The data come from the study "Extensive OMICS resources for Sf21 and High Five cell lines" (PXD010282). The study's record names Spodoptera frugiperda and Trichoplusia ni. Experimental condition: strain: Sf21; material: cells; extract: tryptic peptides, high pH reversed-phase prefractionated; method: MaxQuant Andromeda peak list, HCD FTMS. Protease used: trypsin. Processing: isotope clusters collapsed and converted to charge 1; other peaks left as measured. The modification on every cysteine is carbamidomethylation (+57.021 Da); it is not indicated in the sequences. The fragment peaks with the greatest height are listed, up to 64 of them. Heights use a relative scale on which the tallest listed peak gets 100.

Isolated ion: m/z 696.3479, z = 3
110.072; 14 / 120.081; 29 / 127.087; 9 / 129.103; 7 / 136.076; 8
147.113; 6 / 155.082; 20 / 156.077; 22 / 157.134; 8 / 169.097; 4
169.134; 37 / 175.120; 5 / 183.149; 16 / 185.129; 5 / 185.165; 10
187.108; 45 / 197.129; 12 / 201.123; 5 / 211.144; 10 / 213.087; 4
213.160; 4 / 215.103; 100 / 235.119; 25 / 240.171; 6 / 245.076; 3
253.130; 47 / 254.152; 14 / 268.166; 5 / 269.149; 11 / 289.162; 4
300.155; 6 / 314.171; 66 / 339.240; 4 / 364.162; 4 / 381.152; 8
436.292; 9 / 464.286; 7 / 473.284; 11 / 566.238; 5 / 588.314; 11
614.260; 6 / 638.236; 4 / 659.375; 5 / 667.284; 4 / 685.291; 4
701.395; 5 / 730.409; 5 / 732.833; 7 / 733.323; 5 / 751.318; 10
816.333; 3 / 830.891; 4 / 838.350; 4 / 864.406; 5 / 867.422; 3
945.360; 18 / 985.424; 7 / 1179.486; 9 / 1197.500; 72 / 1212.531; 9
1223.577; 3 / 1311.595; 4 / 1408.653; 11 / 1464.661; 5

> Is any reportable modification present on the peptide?
Modifications to report: none.

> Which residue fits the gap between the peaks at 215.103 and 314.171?
Spacing 99.068 -> valine (V), residue mass 99.068.

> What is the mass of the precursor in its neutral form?
By the relation M = (m/z − 1.00728) × 3, M is 2086.022 Da.

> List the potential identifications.
DVVLPVGPLPDFSHTMEPH, confident, 99%

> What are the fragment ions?
110.072	imm(H)
120.081	imm(F)
127.087	GP-CO internal
155.082	GP internal
156.077	y1
169.134	PV-CO internal
183.149	LP-CO internal
185.165	VL-CO internal
187.108	a2
197.129	PV internal
211.144	LP internal
213.087	PD internal
213.160	VL internal
215.103	b2
235.119	y2-H2O
253.130	y2
254.152	PVG internal
268.166	GPL internal
314.171	b3
364.162	y3-H2O
464.286	PVGPL internal
614.260	y5
685.291	PDFSHT internal
732.833	y13++
751.318	y6
830.891	y15++
838.350	y7
985.424	y8
1179.486	y10-H2O
1197.500	y10
1464.661	y13

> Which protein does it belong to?
Ribosome assembly factor mrt4 (LOC118277504, A0A2H1W034, Spodoptera frugiperda), residues 134 to 152.

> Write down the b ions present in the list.
b2 and b3.

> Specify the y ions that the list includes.
y1, y2, y5, y6, y7, y8, y10, y13 and y15.

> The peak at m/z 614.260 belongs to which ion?
The ion at m/z 614.260 is y5, corresponding to the last 5 residues (TMEPH), charge 1+.